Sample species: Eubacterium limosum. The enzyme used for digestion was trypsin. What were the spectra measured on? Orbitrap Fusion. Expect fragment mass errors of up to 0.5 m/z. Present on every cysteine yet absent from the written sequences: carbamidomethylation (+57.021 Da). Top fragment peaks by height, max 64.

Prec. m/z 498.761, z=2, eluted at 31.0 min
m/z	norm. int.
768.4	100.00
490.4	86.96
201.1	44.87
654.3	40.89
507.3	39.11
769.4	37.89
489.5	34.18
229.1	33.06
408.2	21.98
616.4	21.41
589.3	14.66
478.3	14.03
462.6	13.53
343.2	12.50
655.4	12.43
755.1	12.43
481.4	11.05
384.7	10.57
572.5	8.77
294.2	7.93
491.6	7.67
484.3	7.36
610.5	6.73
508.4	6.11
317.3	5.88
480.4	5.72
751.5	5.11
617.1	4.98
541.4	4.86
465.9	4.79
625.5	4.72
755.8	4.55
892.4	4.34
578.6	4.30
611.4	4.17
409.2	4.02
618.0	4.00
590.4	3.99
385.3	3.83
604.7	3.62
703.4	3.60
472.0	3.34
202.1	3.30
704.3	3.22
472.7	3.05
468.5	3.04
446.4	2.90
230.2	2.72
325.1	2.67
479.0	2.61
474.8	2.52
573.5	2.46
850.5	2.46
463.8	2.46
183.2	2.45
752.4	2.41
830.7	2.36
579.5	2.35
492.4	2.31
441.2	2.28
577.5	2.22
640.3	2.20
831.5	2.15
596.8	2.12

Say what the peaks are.
201.1: a2
229.1: b2
294.2: y2
325.1: b3-18
343.2: b3
384.7: y6^2+
408.2: y3
409.2: y3 iso1
489.5: parent-18^2+
507.3: y4
508.4: y4 iso1
589.3: b5
590.4: b5 iso1
654.3: y5
655.4: y5 iso1
703.4: b6
751.5: y6-17
752.4: y6-17 iso1
768.4: y6
769.4: y6 iso1
850.5: b7

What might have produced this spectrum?
DLNFVNFK
Estimated confidence: 99%

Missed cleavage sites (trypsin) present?
Missed cleavages: none.

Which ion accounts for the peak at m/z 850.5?
The peak at m/z 850.5 is assigned to b7, which represents the first 7 residues (DLNFVNF), charge 1+.

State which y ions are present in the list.
y2, y3, y4, y5 and y6.